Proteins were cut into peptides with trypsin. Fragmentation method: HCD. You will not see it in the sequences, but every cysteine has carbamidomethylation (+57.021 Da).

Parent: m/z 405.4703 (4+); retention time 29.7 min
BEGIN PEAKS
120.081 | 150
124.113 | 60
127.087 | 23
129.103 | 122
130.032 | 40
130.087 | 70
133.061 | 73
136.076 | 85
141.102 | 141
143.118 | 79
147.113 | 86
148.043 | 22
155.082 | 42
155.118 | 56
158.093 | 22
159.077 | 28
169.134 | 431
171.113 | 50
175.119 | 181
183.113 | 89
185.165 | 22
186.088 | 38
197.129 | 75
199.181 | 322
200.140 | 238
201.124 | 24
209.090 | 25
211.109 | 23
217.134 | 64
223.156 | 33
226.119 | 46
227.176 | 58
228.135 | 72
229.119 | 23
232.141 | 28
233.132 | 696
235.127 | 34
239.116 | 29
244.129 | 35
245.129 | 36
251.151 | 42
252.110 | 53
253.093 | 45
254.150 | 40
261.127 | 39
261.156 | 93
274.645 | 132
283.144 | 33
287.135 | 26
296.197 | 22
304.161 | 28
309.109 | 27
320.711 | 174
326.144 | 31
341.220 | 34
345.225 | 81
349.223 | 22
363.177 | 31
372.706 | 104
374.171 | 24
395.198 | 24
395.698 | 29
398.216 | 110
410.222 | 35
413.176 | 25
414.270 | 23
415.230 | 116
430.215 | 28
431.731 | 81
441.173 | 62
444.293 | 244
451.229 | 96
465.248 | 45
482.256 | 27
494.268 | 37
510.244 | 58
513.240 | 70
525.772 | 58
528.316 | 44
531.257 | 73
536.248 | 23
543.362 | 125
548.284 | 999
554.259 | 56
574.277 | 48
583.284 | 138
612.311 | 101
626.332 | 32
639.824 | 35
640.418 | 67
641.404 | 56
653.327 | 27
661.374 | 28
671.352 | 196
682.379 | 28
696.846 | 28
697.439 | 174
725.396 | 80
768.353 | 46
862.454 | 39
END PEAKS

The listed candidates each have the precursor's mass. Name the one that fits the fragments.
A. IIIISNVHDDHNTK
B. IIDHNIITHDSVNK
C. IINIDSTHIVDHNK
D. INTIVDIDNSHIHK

IINIDSTHIVDHNK, choice C. In terms of matched b and y ions, the counts are 3 for A, 4 for B, 15 for C and 3 for D.

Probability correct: 0.99
Fragment matches: 147.113 is y1; 261.156 is y2; 398.216 is y3; 513.240 is y4; 612.311 is y5; 725.396 is y6; 862.454 is y7; 431.731 is y7++; 482.256 is y8++; 525.772 is y9++; 583.284 is y10++; 639.824 is y11++; 696.846 is y12++; 227.176 is b2; 341.220 is b3; 129.103 is y1-H2O; 130.087 is y1-NH3; 244.129 is y2-NH3; 574.277 is y10-H2O++; 199.181 is a2; 326.144 is STH internal; 441.173 is DSTH internal; 465.248 is HIVD internal